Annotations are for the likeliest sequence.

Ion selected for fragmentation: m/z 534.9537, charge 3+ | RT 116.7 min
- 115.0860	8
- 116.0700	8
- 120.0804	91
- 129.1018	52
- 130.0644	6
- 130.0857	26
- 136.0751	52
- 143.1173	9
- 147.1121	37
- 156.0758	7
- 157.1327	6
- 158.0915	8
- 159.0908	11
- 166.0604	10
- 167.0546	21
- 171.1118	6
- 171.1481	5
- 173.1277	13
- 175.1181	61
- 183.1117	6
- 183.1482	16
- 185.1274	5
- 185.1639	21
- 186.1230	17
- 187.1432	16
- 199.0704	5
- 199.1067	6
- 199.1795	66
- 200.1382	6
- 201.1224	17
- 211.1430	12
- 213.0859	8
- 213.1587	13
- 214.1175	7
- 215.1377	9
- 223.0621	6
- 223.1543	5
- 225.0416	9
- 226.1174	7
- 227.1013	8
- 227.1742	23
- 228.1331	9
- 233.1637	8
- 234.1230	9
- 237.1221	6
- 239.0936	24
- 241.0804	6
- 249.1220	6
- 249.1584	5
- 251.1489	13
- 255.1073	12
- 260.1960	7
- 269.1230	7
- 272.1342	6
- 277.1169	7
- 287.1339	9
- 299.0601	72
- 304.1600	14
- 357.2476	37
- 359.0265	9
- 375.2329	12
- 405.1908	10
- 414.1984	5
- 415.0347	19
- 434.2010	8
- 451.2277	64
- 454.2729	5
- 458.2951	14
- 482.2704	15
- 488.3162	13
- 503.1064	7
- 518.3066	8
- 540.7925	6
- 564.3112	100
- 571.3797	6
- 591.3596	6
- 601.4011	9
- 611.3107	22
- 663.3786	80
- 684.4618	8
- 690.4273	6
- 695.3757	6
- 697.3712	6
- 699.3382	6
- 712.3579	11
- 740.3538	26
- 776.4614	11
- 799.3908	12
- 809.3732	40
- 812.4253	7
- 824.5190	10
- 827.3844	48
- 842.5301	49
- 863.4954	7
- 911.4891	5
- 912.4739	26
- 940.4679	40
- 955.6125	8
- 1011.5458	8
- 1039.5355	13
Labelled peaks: imm F at 120.0804, y1-NH3 at 158.0915, y1 at 175.1181, y3(2+) at 226.1174, b2-NH3 at 255.1073, b2 at 272.1342, y2-NH3 at 287.1339, y2 at 304.1600, b7-H2O(2+) at 405.1908, b7(2+) at 414.1984, y3-NH3 at 434.2010, y3 at 451.2277, a4 at 454.2729, b4 at 482.2704, y4 at 564.3112, b5 at 611.3107, y5 at 663.3786, a6 at 712.3579, b6 at 740.3538, y6 at 776.4614, a7 at 799.3908, b7-H2O at 809.3732, b7 at 827.3844, y7 at 863.4954, a8 at 912.4739, b8 at 940.4679, a9 at 1011.5458, b9 at 1039.5355
Proposed sequence: DRPIEESLVLFER
Estimated confidence: confident
Not ruled out: none close
Elemental formula: C71H115N19O23
Calculated monoisotopic mass: 1601.8413 Da
Share of listed intensity explained: 43%
Bond coverage: 10 of 12
Protein match: Glutamine--tRNA ligase (QARS1, A0A671WX03)
Location: 376-388
Protein's organism: Sparus aurata

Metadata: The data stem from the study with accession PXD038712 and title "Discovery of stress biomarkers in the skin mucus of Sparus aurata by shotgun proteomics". The material is from Sparus aurata. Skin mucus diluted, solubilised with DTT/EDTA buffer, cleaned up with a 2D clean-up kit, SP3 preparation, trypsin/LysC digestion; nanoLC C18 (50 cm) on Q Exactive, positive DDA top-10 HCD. The sample: material: skin mucus; treatment: hypoxia. The digestion used trypsin. Tandem mass spectra were obtained on Q Exactive.